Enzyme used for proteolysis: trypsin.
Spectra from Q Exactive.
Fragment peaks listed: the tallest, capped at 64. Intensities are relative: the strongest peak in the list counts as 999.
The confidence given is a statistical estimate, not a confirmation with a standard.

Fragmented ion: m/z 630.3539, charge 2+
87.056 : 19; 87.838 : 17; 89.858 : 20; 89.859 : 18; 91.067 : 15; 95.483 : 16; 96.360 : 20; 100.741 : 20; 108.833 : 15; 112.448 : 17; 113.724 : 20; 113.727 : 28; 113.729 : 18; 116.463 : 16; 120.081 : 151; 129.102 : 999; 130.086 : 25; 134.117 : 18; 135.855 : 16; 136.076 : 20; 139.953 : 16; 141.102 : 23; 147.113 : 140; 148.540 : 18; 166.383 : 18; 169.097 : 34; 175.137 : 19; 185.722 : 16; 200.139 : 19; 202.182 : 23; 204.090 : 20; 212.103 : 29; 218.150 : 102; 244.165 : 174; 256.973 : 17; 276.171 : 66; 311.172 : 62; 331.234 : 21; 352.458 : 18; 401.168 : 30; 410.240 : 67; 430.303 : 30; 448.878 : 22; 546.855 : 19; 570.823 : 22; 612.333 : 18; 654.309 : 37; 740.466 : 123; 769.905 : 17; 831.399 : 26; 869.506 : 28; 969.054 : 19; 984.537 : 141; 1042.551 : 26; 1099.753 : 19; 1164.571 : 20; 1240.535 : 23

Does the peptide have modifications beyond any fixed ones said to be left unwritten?
No, none.

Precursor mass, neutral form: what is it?
Subtract 1.00728 from the m/z and multiply the result by 2: 1258.693 Da.

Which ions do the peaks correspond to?
147.113: y1 +K, 218.150: y2 +A, 331.234: y3 +I, 430.303: y4 +V, 740.466: y7 +PNV, 869.506: y8 +E, 984.537: y9 +D, 276.171: b2 +FK, 1042.551: b9, 129.102: y1-H2O, 130.086: y1-NH3, 200.139: y2-H2O, 311.172: internal PNV, 410.240: internal PNVV, 87.056: N immonium, 120.081: F immonium

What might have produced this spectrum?
FKDEPNVVIAK 0.99

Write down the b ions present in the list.
b2 and b9.

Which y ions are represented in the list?
y1, y2, y3, y4, y7, y8 and y9.